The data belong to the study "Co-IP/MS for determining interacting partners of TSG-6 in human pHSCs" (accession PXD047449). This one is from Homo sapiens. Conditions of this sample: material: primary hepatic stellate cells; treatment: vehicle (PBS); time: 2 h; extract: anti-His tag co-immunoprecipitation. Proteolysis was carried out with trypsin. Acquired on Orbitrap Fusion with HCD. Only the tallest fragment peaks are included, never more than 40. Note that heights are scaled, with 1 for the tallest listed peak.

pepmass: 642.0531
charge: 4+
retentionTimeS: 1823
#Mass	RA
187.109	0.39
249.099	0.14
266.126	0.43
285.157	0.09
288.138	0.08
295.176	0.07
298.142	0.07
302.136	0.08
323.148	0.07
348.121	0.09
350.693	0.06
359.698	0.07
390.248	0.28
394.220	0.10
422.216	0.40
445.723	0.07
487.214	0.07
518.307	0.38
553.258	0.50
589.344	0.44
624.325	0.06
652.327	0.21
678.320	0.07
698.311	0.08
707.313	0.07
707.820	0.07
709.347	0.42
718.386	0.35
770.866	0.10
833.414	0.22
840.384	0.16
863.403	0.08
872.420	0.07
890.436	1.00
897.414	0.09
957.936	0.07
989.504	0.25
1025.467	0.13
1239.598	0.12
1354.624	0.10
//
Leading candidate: HQGVMVGMGQK[+58.0055]DSYVGDEAQSKR
Confidence: 75%
Neutral mass: 2564.183 Da
Ion assignments: 249.099: b2-17, 266.126: b2, 285.157: internal QGV, 288.138: internal GVM, 295.176: y5^2+, 302.136: internal K[+58.0055]D, 323.148: b3, 350.693: y6-18^2+, 359.698: y6^2+, 390.248: y3, 394.220: a4, 422.216: b4, 445.723: y8^2+, 487.214: internal GQK[+58.0055]D, 518.307: y4, 553.258: b5, 589.344: y5, 652.327: b6, 698.311: b13-18^2+, 707.313: b13^2+, 707.820: b13^2+ 13C, 709.347: b7, 718.386: y6, 770.866: y13^2+, 833.414: y7, 840.384: b8, 863.403: y15^2+, 872.420: y8-18, 890.436: y8, 897.414: b9, 989.504: y9, 1025.467: b10, 1239.598: y11, 1354.624: y12